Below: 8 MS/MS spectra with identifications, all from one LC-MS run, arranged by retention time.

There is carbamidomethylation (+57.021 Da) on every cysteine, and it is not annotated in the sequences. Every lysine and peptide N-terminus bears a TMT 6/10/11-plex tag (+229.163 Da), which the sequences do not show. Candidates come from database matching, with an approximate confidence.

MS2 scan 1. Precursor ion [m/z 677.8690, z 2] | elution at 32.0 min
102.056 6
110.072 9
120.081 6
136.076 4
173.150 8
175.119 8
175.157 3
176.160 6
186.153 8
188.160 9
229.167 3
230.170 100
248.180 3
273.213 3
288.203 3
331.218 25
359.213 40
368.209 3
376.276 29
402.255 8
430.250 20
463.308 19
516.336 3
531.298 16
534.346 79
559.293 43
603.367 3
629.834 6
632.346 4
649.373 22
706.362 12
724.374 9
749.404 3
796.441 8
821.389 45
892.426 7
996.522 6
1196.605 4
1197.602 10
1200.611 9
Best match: EAEFDASK
How sure: firm
Mass error: +3.9 ppm
Bonds covered: 7 of 7
Species: Mus musculus
Explained peaks: 102.056 is Imm-E | 120.081 is Imm-F | 230.170 is tag ion | 331.218 is a1 | 359.213 is b1 | 376.276 is y1 | 402.255 is a2 | 430.250 is b2 | 463.308 is y2 | 516.336 is y3-H2O | 531.298 is a3 | 534.346 is y3 | 559.293 is b3 | 632.346 is y4-NH3 | 649.373 is y4 | 706.362 is b4 | 796.441 is y5 | 821.389 is b5 | 892.426 is b6 | 996.522 is y7

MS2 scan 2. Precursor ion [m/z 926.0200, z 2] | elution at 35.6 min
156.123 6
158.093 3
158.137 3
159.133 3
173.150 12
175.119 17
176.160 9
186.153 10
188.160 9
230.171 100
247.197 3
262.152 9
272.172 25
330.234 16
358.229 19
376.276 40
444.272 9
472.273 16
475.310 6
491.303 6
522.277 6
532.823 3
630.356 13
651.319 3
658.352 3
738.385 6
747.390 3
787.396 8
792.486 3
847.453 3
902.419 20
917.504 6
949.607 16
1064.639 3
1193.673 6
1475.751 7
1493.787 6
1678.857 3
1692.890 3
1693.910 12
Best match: QNWEDTKDK
How sure: firm
Mass error: +6.0 ppm
Bonds covered: 7 of 8
Explained peaks: 230.171 is tag ion | 330.234 is a1 | 358.229 is b1 | 376.276 is y1 | 444.272 is a2 | 472.273 is b2 | 475.310 is y4++ | 491.303 is y2 | 532.823 is y5++ | 630.356 is a3 | 658.352 is b3 | 738.385 is b8++ | 787.396 is b4 | 902.419 is b5 | 917.504 is precursor-NH3++ | 949.607 is y4 | 1064.639 is y5 | 1193.673 is y6 | 1475.751 is b8 | 1493.787 is y8

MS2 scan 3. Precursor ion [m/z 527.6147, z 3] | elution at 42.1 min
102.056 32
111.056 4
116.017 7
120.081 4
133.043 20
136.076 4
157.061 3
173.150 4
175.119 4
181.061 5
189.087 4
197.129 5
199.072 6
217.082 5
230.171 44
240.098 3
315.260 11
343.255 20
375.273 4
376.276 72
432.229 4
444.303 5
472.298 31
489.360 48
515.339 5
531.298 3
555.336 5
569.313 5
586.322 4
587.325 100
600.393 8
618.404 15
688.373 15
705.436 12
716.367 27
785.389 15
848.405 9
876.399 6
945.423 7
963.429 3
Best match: LEDECSELK
How sure: firm
Mass error: +3.4 ppm
Bonds covered: 8 of 8
Explained peaks: 102.056 is Imm-E | 133.043 is Imm-C(cam) | 189.087 is internal SE-CO | 199.072 is internal SE-H2O | 217.082 is internal SE | 230.171 is tag ion | 315.260 is a1 | 343.255 is b1 | 376.276 is y1 | 444.303 is a2 | 472.298 is b2 | 489.360 is y2 | 569.313 is b3-H2O | 587.325 is b3 | 600.393 is y3-H2O | 618.404 is y3 | 688.373 is a4 | 705.436 is y4 | 716.367 is b4 | 848.405 is a5 | 876.399 is b5 | 945.423 is b6-H2O | 963.429 is b6

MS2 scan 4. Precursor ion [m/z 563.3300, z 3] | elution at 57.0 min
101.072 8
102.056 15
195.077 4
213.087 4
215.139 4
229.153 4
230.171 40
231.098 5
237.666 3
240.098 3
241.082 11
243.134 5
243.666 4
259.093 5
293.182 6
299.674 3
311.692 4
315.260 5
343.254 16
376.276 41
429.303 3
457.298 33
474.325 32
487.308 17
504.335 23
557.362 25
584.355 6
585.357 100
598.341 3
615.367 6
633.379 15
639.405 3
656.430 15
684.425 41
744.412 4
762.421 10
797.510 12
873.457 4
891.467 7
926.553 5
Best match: LNQVLEEEQK
How sure: firm
Mass error: +7.3 ppm
Bonds covered: 9 of 9
Species: Mus musculus
Explained peaks: 101.072 is Imm-Q | 102.056 is Imm-E | 215.139 is internal LE-CO | 230.171 is tag ion | 231.098 is internal EE-CO | 241.082 is internal EE-H2O | 243.134 is internal LE | 259.093 is internal EE | 315.260 is a1 | 343.254 is b1 | 376.276 is y1 | 429.303 is a2 | 457.298 is b2 | 487.308 is y2-NH3 | 504.335 is y2 | 557.362 is a3 | 585.357 is b3 | 615.367 is y3-H2O | 633.379 is y3 | 656.430 is a4 | 684.425 is b4 | 744.412 is y4-H2O | 762.421 is y4 | 797.510 is b5 | 873.457 is y5-H2O | 891.467 is y5 | 926.553 is b6

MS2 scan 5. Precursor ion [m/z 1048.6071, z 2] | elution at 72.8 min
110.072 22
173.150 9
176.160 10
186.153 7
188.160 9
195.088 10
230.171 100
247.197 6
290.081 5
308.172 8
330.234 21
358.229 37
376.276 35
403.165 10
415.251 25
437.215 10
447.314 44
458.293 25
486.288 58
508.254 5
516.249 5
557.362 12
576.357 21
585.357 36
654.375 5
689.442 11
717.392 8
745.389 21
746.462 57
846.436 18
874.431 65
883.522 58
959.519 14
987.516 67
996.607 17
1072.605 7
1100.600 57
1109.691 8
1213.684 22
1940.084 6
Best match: QGAVCELLIHGLEAK
How sure: firm
Mass error: +6.2 ppm
Bonds covered: 14 of 14
Species: Mus musculus
Explained peaks: 110.072 is Imm-H | 195.088 is internal HG | 230.171 is tag ion | 290.081 is internal CE | 308.172 is internal IHG | 330.234 is a1 | 358.229 is b1 | 376.276 is y1 | 403.165 is internal CEL | 415.251 is b2 | 437.215 is internal HGLE | 447.314 is y2 | 458.293 is a3 | 486.288 is b3 | 516.249 is internal CELL | 557.362 is a4 | 576.357 is y3 | 585.357 is b4 | 689.442 is y4 | 717.392 is a5 | 745.389 is b5 | 746.462 is y5 | 846.436 is a6 | 874.431 is b6 | 883.522 is y6 | 959.519 is a7 | 987.516 is b7 | 996.607 is y7 | 1072.605 is a8 | 1100.600 is b8 | 1109.691 is y8 | 1213.684 is b9

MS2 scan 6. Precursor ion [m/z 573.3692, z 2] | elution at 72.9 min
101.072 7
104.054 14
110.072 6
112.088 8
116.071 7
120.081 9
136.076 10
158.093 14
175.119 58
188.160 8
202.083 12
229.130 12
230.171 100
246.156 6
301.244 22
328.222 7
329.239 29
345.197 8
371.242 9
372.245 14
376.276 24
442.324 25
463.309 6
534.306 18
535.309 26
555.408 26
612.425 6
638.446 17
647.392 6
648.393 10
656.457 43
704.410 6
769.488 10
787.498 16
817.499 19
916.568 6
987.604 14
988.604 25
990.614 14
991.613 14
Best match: VLLTMIAR
How sure: firm
Mass error: +2.9 ppm
Bonds covered: 7 of 7
Species: Mus musculus
Explained peaks: 104.054 is Imm-M | 112.088 is Imm-R-NH3 | 158.093 is y1-NH3 | 175.119 is y1 | 229.130 is y2-NH3 | 230.171 is tag ion | 246.156 is y2 | 301.244 is a1 | 328.222 is internal LLT | 329.239 is b1 | 442.324 is b2 | 555.408 is b3 | 638.446 is b4-H2O | 656.457 is b4 | 704.410 is y6 | 769.488 is b5-H2O | 787.498 is b5 | 817.499 is y7

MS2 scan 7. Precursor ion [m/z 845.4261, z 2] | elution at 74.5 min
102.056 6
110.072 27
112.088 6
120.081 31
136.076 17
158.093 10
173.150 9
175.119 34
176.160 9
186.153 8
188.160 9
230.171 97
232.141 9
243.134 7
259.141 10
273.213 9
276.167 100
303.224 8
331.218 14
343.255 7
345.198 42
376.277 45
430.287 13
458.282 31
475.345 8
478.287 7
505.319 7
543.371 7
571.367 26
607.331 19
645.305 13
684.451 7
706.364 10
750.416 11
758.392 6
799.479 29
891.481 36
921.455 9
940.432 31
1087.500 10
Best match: TFEMSDFIVDTR
How sure: firm
Mass error: +5.6 ppm
Bonds covered: 7 of 11
Species: Mus musculus
Explained peaks: 102.056 is Imm-E | 112.088 is Imm-R-NH3 | 120.081 is Imm-F | 158.093 is y1-NH3 | 175.119 is y1 | 230.171 is tag ion | 259.141 is y2-NH3 | 276.167 is y2 | 303.224 is a1 | 331.218 is b1 | 478.287 is b2 | 607.331 is b3 | 750.416 is y6 | 940.432 is b6 | 1087.500 is b7

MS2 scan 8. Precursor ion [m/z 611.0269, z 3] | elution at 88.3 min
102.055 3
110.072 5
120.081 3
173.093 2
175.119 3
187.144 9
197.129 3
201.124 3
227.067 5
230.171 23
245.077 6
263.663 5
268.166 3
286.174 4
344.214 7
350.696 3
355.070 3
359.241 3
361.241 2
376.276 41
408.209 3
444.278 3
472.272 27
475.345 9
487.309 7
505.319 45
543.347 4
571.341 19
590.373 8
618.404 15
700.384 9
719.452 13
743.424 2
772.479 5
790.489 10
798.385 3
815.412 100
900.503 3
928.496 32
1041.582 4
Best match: NQVEDLLATLEK
How sure: firm
Mass error: +4.6 ppm
Bonds covered: 11 of 11
Species: Mus musculus
Explained peaks: 102.055 is Imm-E | 173.093 is internal AT | 227.067 is internal ED-H2O | 230.171 is tag ion | 245.077 is internal ED | 268.166 is internal LAT-H2O | 286.174 is internal LAT | 344.214 is b1 | 376.276 is y1 | 444.278 is a2 | 472.272 is b2 | 487.309 is y2-H2O | 505.319 is y2 | 543.347 is a3 | 571.341 is b3 | 618.404 is y3 | 700.384 is b4 | 719.452 is y4 | 772.479 is y5-H2O | 790.489 is y5 | 798.385 is b5-NH3 | 815.412 is b5 | 900.503 is a6 | 928.496 is b6 | 1041.582 is b7

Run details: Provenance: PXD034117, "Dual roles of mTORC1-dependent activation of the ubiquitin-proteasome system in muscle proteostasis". The sample analysed here came from Mus musculus. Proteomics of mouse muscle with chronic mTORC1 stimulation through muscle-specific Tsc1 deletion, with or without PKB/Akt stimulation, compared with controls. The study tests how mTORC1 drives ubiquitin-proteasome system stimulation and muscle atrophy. Sample conditions: material: skeletal muscle. Digestion was done with trypsin. Source instrument: Q Exactive HF.